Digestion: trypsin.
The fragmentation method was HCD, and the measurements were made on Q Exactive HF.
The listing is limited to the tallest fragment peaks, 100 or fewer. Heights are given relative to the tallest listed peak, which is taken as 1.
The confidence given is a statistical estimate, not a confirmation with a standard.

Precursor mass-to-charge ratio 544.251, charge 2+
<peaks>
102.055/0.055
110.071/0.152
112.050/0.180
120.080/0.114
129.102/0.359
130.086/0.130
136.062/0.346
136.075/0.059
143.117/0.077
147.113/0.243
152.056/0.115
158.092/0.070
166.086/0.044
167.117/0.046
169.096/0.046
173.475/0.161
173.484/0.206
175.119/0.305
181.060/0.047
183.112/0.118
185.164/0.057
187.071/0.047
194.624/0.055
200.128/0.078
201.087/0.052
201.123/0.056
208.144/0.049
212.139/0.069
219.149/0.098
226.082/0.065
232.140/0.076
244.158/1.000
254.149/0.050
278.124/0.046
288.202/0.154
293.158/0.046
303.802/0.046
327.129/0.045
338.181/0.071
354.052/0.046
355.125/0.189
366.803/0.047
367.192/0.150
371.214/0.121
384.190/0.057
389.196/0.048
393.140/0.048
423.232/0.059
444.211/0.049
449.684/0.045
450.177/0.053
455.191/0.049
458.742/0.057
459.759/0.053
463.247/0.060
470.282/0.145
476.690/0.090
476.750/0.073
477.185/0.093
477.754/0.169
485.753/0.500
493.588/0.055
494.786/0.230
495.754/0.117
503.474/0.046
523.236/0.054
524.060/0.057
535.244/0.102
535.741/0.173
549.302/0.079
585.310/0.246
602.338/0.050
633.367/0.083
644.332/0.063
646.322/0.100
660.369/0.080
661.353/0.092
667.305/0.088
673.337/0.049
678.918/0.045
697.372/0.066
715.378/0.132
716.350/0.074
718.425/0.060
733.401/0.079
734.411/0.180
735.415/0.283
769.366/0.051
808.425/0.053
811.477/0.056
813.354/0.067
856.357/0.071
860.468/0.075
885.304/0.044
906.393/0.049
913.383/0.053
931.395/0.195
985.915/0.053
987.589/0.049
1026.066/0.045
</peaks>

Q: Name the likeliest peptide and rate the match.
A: (-17.03)-QNEMDVRGR
Est. probability: 98%

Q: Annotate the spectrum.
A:
  175.12 y1 +R
  232.14 y2 +G
  244.16 y4^2 +VR
  602.34 y5 +D
  367.19 y6^2 +M
  226.08 b2 +(-17.03)-QN
  355.13 b3 +E
  856.36 b7
  913.38 b8 +G
  158.09 y1-NH3
  371.21 y3-NH3
  470.28 y4-NH3
  585.31 y5-NH3
  293.16 y5-NH3^2
  716.35 y6-NH3
  327.13 a3
  535.24 precursor-H2O^2
  535.74 precursor-NH3^2
  102.06 imm(E)

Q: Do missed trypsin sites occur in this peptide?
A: Missed sites: 1, after R7.

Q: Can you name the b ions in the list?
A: b2, b3, b7 and b8.